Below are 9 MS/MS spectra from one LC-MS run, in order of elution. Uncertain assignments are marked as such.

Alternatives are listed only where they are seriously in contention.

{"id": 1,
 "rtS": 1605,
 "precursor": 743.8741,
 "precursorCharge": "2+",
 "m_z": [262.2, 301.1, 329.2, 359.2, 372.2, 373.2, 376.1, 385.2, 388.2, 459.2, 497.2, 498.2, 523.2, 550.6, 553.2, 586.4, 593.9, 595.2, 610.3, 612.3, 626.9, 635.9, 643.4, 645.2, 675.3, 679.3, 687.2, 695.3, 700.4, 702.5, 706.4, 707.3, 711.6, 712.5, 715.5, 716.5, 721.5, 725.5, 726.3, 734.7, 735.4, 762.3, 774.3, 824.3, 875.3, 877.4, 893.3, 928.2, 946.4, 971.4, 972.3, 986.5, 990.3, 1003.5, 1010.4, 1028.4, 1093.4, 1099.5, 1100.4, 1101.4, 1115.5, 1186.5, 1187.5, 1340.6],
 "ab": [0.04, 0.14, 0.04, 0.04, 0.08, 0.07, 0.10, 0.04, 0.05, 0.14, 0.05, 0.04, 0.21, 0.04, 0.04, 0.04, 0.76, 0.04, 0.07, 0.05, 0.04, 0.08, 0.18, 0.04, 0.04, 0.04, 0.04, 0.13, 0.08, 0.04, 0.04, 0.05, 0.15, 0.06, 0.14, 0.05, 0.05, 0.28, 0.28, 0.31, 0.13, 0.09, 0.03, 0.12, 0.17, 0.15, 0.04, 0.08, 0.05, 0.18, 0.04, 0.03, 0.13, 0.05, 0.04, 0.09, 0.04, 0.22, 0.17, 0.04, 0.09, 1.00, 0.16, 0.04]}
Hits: {"SNVPVLDSSESPQK": "99%"}
Modified residues: none
Ions assigned:
301.1: b3
372.2: y3
459.2: y4
497.2: b5
593.9: y11^2
610.3: b6
643.4: y12^2
675.3: y6
700.4: y13^2
707.3: b7-H2O
725.5: b7
734.7: precursor-H2O^2
762.3: y7
877.4: y8
990.3: y9
1010.4: b10-H2O
1028.4: b10
1115.5: b11
1186.5: y11
1187.5: y11 iso1
1340.6: b13

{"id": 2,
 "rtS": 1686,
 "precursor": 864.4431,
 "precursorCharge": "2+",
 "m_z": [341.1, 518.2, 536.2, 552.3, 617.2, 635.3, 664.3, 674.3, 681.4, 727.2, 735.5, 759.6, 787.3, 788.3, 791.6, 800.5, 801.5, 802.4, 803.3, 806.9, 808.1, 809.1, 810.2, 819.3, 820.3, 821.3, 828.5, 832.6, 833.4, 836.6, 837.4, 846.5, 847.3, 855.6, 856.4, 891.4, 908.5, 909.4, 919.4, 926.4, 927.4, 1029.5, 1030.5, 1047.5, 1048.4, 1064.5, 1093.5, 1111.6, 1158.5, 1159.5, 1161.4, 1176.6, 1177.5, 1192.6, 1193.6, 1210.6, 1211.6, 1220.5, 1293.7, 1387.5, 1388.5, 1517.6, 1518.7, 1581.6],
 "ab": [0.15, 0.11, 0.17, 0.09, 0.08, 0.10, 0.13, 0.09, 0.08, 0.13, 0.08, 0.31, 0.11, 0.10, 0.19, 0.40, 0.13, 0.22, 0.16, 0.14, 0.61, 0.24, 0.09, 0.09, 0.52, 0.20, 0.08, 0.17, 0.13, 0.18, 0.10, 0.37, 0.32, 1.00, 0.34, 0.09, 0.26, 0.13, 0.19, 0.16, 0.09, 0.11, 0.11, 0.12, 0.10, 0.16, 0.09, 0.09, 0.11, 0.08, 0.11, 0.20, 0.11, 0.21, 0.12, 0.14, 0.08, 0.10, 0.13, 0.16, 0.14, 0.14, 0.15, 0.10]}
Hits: {"LPPEAGVSHLC(+57.02)PEPPK": "95%", "LPPEAGVHSLC(+57.02)PEPPK": "5%"}
Modified residues: carbamidomethylation on C11
Ions assigned for the leading candidate:
341.1: y3
664.3: b7
727.2: y6
759.6: y14^2
808.1: y15^2
855.6: precursor-H2O^2
856.4: precursor-NH3^2
1047.5: y9-NH3
1064.5: y9
1161.4: b11
1220.5: y11
1387.5: b13
1388.5: b13 iso1
1517.6: y14
1518.7: y14 iso1
1581.6: b15

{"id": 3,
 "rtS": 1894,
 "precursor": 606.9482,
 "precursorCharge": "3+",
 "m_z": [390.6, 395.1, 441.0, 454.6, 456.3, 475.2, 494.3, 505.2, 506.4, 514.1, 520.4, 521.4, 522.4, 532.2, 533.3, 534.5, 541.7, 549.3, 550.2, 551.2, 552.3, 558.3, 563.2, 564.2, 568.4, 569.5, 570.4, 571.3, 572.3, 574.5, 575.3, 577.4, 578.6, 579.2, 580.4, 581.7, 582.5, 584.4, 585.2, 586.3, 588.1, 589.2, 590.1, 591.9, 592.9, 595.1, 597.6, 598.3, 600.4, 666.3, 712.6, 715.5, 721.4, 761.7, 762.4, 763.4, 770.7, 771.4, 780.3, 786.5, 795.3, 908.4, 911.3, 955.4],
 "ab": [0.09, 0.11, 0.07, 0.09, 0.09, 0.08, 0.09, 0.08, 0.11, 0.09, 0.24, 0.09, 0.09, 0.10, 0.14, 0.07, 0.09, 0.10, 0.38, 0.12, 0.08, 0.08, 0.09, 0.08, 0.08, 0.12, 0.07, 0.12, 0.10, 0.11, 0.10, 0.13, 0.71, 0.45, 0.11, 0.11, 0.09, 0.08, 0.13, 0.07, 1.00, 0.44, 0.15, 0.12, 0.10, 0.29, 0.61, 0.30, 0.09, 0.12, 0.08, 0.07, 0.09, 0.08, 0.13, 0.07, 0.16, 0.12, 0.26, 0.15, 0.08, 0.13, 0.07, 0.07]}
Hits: {"DYVRTC(+57.02)IMNN(+0.98)GVGYR": "98%"}
Modified residues: carbamidomethylation on C6 and deamidation on N10
Ions assigned:
395.1: y3
456.3: y8^2
494.3: y4
520.4: b8^2
533.3: y5-H2O
577.4: b9^2
666.3: y6
721.4: y12^2
780.3: y7
795.3: b6
908.4: b7
911.3: y8

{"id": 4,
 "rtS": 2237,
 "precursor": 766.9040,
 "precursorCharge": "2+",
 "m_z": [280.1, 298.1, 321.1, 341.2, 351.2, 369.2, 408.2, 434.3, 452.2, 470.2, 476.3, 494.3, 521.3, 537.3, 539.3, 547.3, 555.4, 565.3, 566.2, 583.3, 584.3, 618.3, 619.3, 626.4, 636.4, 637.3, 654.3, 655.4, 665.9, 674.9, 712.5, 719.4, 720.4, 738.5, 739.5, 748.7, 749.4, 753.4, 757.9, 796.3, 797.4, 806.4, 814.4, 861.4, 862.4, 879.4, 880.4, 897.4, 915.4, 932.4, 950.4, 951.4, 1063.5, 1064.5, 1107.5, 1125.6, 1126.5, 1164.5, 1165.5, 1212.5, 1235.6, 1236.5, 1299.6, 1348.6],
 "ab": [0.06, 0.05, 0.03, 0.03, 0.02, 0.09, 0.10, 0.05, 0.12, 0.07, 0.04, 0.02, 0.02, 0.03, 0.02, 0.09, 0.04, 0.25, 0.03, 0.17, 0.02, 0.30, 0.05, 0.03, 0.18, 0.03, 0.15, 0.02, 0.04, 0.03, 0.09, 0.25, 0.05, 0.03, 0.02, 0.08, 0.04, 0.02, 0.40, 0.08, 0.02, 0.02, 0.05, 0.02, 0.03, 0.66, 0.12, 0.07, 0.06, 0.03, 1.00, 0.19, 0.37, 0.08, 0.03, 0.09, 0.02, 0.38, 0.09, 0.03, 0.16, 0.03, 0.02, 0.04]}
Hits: {"PSLATLAC(+57.02)TPISSSK": "99%"}
Modified residues: carbamidomethylation on C8
Ions assigned:
280.1: b3-H2O
298.1: b3
321.1: y3
341.2: a4
351.2: b4-H2O
369.2: b4
408.2: y4
452.2: b5-H2O
470.2: b5
521.3: y5
555.4: a6
565.3: b6-H2O
583.3: b6
584.3: b6 iso1
618.3: y6
619.3: y6 iso1
626.4: a7
636.4: b7-H2O
654.3: b7
655.4: b7 iso1
674.9: y13^2
719.4: y7
720.4: y7 iso1
757.9: precursor-H2O^2
796.3: b8-H2O
814.4: b8
861.4: y8-H2O
862.4: y8-NH3
879.4: y8
880.4: y8 iso1
897.4: b9-H2O
915.4: b9
932.4: y9-H2O
950.4: y9
951.4: y9 iso1
1063.5: y10
1064.5: y10 iso1
1107.5: b11-H2O
1125.6: b11
1126.5: b11 iso1
1164.5: y11
1165.5: y11 iso1
1212.5: b12
1235.6: y12
1236.5: y12 iso1
1299.6: b13
1348.6: y13

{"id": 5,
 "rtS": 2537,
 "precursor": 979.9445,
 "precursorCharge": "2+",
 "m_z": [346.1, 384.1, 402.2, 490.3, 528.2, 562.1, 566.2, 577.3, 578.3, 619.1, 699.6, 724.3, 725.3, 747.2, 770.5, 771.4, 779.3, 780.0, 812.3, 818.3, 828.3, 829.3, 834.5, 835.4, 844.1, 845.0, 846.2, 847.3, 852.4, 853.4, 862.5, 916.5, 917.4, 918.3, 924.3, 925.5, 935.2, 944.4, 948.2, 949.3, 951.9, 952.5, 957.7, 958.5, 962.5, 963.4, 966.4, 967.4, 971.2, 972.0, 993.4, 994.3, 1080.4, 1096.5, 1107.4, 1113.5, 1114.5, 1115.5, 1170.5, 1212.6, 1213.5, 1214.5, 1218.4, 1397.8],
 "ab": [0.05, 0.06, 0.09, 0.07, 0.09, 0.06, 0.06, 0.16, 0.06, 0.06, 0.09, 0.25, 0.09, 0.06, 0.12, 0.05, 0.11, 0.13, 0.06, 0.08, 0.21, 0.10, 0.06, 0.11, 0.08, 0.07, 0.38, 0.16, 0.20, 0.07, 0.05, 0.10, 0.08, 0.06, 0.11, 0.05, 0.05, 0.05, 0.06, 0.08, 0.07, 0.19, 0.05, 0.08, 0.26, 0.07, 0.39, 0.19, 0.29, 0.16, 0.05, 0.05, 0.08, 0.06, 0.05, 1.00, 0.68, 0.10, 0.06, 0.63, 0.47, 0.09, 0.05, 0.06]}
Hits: {"C(+39.99)EEC(+57.02)GKVFNQFSTLTR": "75%"}
Ions assigned:
384.1: b3-H2O
402.2: b3
490.3: y4
562.1: b4
577.3: y5
578.3: y5 iso1
619.1: b5
699.6: y12^2
724.3: y6
725.3: y6 iso1
747.2: b6
770.5: y13-H2O^2
779.3: y13^2
818.3: a7
828.3: b7-H2O
834.5: y7-H2O
846.2: b7
847.3: b7 iso1
852.4: y7
853.4: y7 iso1
966.4: y8
967.4: y8 iso1
993.4: b8
1096.5: y9-NH3
1107.4: b9
1113.5: y9
1114.5: y9 iso1
1212.6: y10
1213.5: y10 iso1
1218.4: b10-NH3
1397.8: y12

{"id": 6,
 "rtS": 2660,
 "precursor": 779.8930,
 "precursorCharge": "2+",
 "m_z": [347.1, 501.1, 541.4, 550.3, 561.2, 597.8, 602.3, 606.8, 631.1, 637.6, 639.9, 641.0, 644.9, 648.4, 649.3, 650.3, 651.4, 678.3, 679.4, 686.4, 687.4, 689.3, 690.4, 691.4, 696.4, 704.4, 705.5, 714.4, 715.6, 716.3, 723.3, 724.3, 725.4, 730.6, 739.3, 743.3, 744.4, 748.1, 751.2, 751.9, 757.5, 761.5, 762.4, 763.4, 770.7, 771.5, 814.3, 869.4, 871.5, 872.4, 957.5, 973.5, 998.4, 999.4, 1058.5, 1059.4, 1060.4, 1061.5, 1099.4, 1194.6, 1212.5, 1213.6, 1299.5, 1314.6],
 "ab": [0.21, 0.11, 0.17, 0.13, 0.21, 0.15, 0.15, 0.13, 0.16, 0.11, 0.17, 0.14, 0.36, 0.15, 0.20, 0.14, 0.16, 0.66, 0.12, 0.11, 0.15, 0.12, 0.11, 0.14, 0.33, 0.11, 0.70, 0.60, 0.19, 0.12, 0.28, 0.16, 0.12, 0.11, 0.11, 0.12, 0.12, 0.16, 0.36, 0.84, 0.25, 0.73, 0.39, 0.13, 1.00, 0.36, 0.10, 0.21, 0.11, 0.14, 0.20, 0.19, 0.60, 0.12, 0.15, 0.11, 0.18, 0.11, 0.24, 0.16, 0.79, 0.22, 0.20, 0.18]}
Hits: {"YHEATGPLETISQL": "99%"}
Modified residues: none
Ions assigned:
347.1: y3
501.1: b4
561.2: y5
602.3: b5
631.1: a6
714.4: b13^2
770.7: precursor-H2O^2
869.4: b8
957.5: y9
998.4: b9
999.4: b9 iso1
1058.5: y10
1059.4: y10 iso1
1099.4: b10
1194.6: b11-H2O
1212.5: b11
1213.6: b11 iso1
1299.5: b12

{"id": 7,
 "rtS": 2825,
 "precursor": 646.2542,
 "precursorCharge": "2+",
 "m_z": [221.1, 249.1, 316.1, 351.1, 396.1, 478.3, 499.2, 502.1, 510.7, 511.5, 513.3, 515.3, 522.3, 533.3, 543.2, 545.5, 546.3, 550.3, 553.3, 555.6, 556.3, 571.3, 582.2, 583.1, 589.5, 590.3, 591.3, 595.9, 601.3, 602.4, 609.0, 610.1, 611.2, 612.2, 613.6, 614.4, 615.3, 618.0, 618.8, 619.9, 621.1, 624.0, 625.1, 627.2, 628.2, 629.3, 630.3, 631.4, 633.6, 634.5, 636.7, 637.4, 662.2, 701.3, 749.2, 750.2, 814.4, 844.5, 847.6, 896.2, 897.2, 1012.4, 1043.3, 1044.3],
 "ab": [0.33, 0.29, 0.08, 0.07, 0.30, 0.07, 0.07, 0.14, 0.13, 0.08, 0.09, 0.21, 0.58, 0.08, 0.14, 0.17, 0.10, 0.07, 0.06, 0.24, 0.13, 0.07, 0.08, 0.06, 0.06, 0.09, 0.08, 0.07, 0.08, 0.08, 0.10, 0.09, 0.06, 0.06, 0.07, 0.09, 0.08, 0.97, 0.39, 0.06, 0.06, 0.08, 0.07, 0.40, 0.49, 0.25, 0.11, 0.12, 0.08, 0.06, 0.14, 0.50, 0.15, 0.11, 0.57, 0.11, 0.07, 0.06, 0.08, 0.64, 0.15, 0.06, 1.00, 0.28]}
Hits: {"TFFFSC(+57.02)WC(+57.02)H": "99%"}
Modified residues: carbamidomethylation on C6 and carbamidomethylation on C8
Ions assigned:
221.1: a2
249.1: b2
316.1: y2
396.1: b3
502.1: y3
513.3: y7-H2O^2
515.3: a4
522.3: y7^2
543.2: b4
595.9: y8^2
612.2: b5-H2O
630.3: b5
637.4: precursor-H2O^2
662.2: y4
749.2: y5
750.2: y5 iso1
896.2: y6
897.2: y6 iso1
1043.3: y7
1044.3: y7 iso1

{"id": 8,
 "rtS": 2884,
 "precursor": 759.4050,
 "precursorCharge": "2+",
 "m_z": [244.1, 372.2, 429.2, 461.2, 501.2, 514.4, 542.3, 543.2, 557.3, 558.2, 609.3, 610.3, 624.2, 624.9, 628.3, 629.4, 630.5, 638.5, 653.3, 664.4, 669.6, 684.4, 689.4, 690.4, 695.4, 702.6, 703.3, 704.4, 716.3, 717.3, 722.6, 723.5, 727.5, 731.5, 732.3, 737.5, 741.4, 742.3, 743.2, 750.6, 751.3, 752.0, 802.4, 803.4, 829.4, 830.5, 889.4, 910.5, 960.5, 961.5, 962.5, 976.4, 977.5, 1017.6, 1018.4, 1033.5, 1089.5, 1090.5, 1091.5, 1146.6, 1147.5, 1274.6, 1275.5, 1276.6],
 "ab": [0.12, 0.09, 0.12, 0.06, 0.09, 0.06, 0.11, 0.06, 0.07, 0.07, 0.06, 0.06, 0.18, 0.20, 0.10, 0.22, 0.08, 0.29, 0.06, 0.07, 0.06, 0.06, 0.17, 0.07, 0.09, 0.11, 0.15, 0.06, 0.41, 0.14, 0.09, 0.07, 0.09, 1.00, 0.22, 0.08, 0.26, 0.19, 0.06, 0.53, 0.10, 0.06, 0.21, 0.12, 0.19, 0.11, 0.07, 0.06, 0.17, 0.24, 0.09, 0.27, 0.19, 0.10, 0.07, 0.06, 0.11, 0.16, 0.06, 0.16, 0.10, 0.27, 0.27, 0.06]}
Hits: {"LEWLFISQEQPK": "99%"}
Modified residues: none
Ions assigned:
244.1: y2
372.2: y3
429.2: b3
501.2: y4
514.4: a4
542.3: b4
629.4: y5 or y10-H2O^2
638.5: y10^2
689.4: b5
690.4: b5 iso1
703.3: y11^2
716.3: y6
717.3: y6 iso1
750.6: precursor-H2O^2
802.4: b6
803.4: b6 iso1
829.4: y7
830.5: y7 iso1
889.4: b7
976.4: y8
977.5: y8 iso1
1017.6: b8
1018.4: b8 iso1
1089.5: y9
1146.6: b9
1147.5: b9 iso1
1274.6: b10

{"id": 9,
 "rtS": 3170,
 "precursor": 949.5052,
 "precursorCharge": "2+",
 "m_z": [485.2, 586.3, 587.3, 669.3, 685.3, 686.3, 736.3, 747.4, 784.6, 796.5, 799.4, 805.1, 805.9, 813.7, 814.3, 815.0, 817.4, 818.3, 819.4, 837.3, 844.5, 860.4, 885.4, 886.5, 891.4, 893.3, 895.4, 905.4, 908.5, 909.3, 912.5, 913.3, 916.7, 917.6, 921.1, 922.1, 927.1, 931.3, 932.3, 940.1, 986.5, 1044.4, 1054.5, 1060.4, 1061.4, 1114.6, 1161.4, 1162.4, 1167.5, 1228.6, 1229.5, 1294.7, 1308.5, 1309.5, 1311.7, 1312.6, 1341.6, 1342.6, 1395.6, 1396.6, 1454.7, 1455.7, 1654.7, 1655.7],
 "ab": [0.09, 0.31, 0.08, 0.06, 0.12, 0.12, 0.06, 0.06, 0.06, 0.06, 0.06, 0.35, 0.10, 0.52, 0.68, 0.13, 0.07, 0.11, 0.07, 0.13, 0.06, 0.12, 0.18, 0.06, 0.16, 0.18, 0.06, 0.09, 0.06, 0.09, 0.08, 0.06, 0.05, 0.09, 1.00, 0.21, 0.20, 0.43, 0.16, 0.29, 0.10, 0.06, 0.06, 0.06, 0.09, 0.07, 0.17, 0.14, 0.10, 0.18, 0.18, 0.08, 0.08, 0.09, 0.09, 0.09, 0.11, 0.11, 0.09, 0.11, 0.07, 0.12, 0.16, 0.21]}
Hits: {"EEAILLN(+0.98)QTSLVTYFR": "75%", "EEAILLNQTSLVTYFR selected as M+1": "10%"}
Ions assigned for the leading candidate:
485.2: y3
586.3: y4
587.3: y4 iso1
669.3: b6
685.3: y5
885.4: y7
886.5: y7 iso1
895.4: b8-NH3
912.5: b8
986.5: y8
1114.6: y9
1229.5: y10
1294.7: b12-H2O
1342.6: y11
1395.6: b13-H2O
1455.7: y12

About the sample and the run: The sample: run type: standard; material: synthetic tryptic peptide pool. Spectra from Orbitrap Fusion ETD, fragmentation method CID. Fragment masses are of low resolution, good to about 0.5 m/z. The peptides are synthetic standards.